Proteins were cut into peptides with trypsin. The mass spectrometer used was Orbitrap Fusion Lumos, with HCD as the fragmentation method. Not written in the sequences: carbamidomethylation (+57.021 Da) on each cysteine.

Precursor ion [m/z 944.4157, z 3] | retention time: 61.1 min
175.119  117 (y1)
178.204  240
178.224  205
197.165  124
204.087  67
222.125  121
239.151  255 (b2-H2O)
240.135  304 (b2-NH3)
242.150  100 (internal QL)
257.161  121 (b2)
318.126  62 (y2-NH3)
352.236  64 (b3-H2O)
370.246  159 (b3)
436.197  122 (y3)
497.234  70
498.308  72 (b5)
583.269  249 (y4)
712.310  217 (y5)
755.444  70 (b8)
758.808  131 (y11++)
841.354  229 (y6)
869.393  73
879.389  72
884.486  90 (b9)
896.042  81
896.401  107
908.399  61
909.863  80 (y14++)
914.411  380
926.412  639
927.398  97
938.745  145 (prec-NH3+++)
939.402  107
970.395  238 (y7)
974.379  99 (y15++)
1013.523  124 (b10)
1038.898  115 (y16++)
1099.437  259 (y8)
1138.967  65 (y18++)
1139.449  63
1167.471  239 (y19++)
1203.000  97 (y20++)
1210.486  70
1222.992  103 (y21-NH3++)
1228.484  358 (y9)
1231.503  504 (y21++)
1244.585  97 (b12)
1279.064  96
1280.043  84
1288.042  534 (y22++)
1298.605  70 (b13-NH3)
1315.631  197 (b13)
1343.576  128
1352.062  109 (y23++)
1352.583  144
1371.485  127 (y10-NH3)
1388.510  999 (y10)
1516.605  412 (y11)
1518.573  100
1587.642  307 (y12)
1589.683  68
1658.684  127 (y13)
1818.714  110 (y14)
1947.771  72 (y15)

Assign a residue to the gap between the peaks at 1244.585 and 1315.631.
The peaks are 71.046 apart, matching alanine (A) with residue mass 71.037.

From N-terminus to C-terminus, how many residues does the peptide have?
24 residues long.

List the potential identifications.
KQLGAGSIEECAAKCEEEEEFTCR
How sure: confident, 99%
Competing matches: none found

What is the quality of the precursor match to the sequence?
Theoretical m/z = 944.4142, thus error = +1.6 ppm.